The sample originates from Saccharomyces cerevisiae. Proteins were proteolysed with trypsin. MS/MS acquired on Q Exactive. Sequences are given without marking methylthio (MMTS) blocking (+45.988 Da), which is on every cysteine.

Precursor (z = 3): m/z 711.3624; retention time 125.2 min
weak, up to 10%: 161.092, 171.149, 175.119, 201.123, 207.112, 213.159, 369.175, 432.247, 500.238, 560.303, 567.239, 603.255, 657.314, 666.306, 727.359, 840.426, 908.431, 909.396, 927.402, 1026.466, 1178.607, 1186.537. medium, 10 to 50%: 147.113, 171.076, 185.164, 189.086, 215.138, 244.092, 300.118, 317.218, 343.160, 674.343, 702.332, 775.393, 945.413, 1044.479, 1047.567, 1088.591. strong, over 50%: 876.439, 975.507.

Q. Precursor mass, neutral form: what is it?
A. With 1.00728 as the proton mass, (m/z − 1.00728) × 3 = 2131.065 Da.

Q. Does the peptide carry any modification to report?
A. Yes (deamidation on N4).

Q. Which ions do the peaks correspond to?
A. y1 at 147.113, y3 at 317.218, y4 at 432.247, y5 at 560.303, y6 at 674.343, y7 at 775.393, y8 at 876.439, y9 at 975.507, y10 at 1088.591, b2 at 189.086, b6 at 603.255, b7 at 702.332, b9 at 945.413, b10 at 1044.479, y6-NH3 at 657.314, b2-H2O at 171.076, b3-H2O at 300.118, b9-H2O at 927.402, b10-H2O at 1026.466, a2 at 161.092, internal IV-CO at 185.164, internal VT at 201.123, internal IV at 213.159, internal DQ at 244.092, internal VDQ at 343.160

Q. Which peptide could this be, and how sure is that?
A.
1. STEN[+0.9840]GIVDQVLVTTNQDGLK (confidence 0.95)

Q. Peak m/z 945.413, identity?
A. The peak at m/z 945.413 is assigned to b9, which represents the first 9 residues (STENGIVDQ), charge 1+.

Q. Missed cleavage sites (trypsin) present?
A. It has none.